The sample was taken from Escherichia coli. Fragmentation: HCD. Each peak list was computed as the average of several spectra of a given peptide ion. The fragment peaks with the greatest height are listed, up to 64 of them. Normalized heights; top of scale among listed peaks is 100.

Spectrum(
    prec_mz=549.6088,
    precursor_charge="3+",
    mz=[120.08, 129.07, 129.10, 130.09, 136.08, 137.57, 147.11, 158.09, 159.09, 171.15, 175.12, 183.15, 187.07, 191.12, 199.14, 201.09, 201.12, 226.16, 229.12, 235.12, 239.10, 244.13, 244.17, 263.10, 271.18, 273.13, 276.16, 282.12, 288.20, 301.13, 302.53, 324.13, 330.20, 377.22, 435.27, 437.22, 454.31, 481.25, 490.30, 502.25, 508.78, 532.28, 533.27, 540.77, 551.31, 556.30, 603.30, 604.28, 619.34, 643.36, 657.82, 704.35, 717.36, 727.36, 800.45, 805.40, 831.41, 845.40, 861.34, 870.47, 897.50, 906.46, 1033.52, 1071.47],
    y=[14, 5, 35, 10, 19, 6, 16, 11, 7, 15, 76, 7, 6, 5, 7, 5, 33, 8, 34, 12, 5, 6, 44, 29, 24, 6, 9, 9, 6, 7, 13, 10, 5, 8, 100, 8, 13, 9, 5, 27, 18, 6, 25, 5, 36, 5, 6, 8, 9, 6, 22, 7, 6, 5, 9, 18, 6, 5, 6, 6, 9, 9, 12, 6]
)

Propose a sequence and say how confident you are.
VEVVEAQSTTTPEEK
ID confidence: 99%

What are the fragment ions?
| m/z | ion |
|---|---|
| 129.10 | y1-H2O |
| 229.12 | b2 |
| 201.12 | a2 |
| 502.25 | y4 |
| 805.40 | y7 |
| 147.11 | y1 |
| 130.09 | y1-NH3 |
| 276.16 | y2 |
| 704.35 | y6 |
| 603.30 | y5 |
| 556.30 | b5 |

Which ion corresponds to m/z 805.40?
That peak, m/z 805.40, is y7: the last 7 residues (TTTPEEK), charge 1+.

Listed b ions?
b2 and b5.

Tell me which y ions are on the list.
y1, y2, y4, y5, y6 and y7.